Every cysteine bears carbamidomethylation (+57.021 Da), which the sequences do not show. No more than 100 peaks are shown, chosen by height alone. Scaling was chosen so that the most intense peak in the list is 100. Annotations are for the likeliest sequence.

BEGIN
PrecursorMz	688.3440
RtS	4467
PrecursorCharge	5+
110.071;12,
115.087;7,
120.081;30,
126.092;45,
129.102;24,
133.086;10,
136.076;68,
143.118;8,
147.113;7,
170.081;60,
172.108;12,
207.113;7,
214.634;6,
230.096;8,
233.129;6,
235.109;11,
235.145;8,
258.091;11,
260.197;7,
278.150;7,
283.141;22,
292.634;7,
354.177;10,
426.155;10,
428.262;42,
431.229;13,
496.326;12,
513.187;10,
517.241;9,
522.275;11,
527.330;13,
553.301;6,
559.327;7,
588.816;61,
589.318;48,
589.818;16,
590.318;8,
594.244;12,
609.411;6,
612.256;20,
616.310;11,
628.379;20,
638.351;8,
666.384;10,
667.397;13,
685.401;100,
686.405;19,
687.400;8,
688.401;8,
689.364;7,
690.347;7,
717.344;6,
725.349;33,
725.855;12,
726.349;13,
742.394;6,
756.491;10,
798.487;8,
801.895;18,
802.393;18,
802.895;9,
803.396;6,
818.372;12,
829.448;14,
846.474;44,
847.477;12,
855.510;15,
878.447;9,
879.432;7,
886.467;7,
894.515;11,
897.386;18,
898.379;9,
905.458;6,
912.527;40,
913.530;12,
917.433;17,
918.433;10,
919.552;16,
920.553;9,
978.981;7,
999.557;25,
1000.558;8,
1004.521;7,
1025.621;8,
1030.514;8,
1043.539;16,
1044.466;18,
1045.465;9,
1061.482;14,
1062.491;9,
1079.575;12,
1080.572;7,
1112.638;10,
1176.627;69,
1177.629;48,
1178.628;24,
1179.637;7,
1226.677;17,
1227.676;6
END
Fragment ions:
- 147.11: y_1 +K
- 260.20: y_2 +L
- 496.33: y_4 +HV
- 609.41: y_5 +I
- 756.49: y_6 +F
- 919.55: y_7 +Y
- 1079.58: y_8 +C
- 1176.63: y_9 +P
- 588.82: y_9++
- 638.35: y_10++ +V
- 426.16: b_3 +CQH
- 513.19: b_4 +S
- 612.26: b_5 +V
- 725.35: b_6 +L
- 897.39: b_8 +GD
- 1044.47: b_9 +F
- 129.10: y_1-H2O
- 594.24: b_5-H2O
- 283.14: int PGQ
- 354.18: int PGQA
- 431.23: int AYVP
- 517.24: int PGQAY
- 616.31: int PGQAYV
- 818.37: int PCYFIH
- 110.07: Imm-H
- 120.08: Imm-F
- 136.08: Imm-Y
- 589.32: y_9++ isotope
- 589.82: y_9++ 2nd isotope
- 590.32: y_9++ 3rd isotope
- 726.35: b_6 isotope
- 920.55: y_7 isotope
- 1045.47: b_9 isotope
- 1080.57: y_8 isotope
- 1177.63: y_9 isotope
- 1178.63: y_9 2nd isotope
- 1179.64: y_9 3rd isotope
Best match: CQHSVLGDFKPYK[Malonyl]PGQAYVPCYFIHVLK
Assignment confidence: 75%
Alternatives: CQHSVLGDFK[Malonyl]PYKPGQAYVPCYFIHVLK 25%
The doubt is over which residue is modified.
Measured neutral mass: 3436.684 Da

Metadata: The biological source of the sample is Mus musculus. The sample: material: liver; genotype: Acsf3 knockdown (sh-Acsf3); time: 21 hour; extract: anti-malonyl-lysine antibody enrichment; spike-in: heavy SILAC liver reference mix. The peptides come from proteins digested with trypsin. Spectra from Orbitrap Exploris 480, fragmentation method HCD.